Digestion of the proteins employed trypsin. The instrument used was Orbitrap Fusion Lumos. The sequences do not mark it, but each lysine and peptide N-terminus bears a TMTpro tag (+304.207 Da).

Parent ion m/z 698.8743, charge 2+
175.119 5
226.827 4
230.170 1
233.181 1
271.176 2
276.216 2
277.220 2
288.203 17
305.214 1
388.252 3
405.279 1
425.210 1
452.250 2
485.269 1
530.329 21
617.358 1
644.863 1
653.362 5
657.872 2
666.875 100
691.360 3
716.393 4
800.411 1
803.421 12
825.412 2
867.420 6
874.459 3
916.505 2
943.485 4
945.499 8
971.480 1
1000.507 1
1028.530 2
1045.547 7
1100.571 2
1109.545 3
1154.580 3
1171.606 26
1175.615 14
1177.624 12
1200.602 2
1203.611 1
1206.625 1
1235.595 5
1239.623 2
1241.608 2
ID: M[+15.9949]AGTADIEIR
ID confidence: high
PTMs: oxidation on M1 | Formula: C52[13C]7H102N14[15N]2O20S | Intensity explained: 65% | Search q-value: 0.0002 | Precursor neutral mass: 1395.734 Da | Order not shown by the fragments: G3-T4, A5-D6, I7-E8
Annotated peaks:
- y1, 175.119
- y2-NH3, 271.176
- y2, 288.203
- whole tag, 305.214
- b1, 452.250
- y4, 530.329
- b4-CH4SO, 617.358
- precursor-CH4SO^2, 666.875
- y6, 716.393
- y7-NH3, 800.411
- b6-CH4SO, 803.421
- b6, 867.420
- y8, 874.459
- b7-CH4SO, 916.505
- y9, 945.499
- b8-CH4SO, 1045.547
- b8, 1109.545